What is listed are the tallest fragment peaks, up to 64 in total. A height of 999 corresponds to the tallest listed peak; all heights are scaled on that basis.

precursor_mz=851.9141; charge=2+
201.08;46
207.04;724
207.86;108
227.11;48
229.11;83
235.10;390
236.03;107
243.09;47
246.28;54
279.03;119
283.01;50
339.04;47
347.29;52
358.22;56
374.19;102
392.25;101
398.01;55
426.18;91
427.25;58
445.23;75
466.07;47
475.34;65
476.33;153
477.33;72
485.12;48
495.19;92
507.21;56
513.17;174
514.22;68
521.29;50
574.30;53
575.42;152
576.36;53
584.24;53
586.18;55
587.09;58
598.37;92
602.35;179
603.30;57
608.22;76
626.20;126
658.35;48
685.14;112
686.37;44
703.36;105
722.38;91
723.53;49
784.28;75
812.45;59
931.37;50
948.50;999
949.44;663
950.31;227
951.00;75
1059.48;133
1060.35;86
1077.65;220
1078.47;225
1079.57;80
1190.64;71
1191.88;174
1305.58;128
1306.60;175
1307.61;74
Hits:
1) SFYDLEPEFVETVK, probability 0.99
Molecular formula: C80H115N15O26 | Calculated mass: 1701.8138 Da | Precursor error: -0.1 ppm | Share of listed intensity explained: 61% | Backbone bonds with an ion: 11 of 13 | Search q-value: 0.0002 | Residues the ladder does not order: S1-F2, V13-K14
Annotation: a2 at 207.04; y2-NH3 at 229.11; b2 at 235.10; y2 at 246.28; y3 at 347.29; b3 at 398.01; y7++ at 426.18; y4 at 476.33; a4 at 485.12; b4-H2O at 495.19; b4 at 513.17; b4 13C at 514.22; y5 at 575.42; y5 13C at 576.36; a5 at 598.37; b5-H2O at 608.22; b5 at 626.20; y6 at 722.38; y6 13C at 723.53; y8-NH3 at 931.37; y8 at 948.50; y8 13C at 949.44; y9-H2O at 1059.48; y9-H2O 13C at 1060.35; y9 at 1077.65; y10 at 1190.64; y11 at 1305.58

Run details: This sample is of Arabidopsis thaliana origin. Conditions of this sample: genotype: DCS6 overexpression (YFP tag); treatment: immunoprecipitation bait DCS6 (YFP tag). Digestion: trypsin. The fragmentation method was HCD, and the measurements were made on Orbitrap Fusion. The fragment scans are low resolution (about ±0.5 m/z).